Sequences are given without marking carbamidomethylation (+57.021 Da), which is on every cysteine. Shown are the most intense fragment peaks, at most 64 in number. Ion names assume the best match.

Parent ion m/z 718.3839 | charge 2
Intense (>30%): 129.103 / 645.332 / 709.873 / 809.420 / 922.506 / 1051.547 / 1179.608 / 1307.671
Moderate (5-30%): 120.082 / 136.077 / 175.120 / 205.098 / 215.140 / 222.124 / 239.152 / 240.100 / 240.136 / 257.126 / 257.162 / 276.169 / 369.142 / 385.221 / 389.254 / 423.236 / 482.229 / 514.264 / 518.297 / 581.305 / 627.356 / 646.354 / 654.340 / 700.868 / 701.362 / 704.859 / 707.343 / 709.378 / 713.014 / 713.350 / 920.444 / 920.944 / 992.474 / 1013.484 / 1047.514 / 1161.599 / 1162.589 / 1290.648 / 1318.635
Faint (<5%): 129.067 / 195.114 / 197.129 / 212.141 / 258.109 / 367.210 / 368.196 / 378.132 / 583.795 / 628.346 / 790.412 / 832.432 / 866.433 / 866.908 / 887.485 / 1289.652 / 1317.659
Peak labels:
175.120: y1
276.169: y2
389.254: y3
518.297: y4
646.354: y5
809.420: y6
922.506: y7
1051.547: y8
1179.608: y9
1307.671: y10
654.340: y10^2+
257.162: b2
385.221: b3
514.264: b4
627.356: b5
790.412: b6
1047.514: b8
628.346: y5-H2O
1161.599: y9-H2O
1162.589: y9-NH3
581.305: y9-H2O^2+
1289.652: y10-H2O
1290.648: y10-NH3
645.332: y10-H2O^2+
239.152: b2-H2O
240.136: b2-NH3
367.210: b3-H2O
368.196: b3-NH3
709.378: parent-H2O^2+
709.873: parent-NH3^2+
197.129: internal LT-H2O
215.140: internal LT
240.100: internal QE-H2O
257.126: internal QQ
258.109: internal QE
136.077: Imm-Y
Best match: KQQEIYQELTR
Probability: 99%
Mods: none | Elemental formula: C62H102N18O21 | Calculated monoisotopic mass: 1434.7467 Da | Precursor error: +4.6 ppm | Cleavages seen: 10 of 10 | Protein: CD209 antigen (CD209, Q9NNX6) | Taxon: Homo sapiens | Order not shown by the fragments: none

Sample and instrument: The sample is from Homo sapiens. Dissociation method: HCD.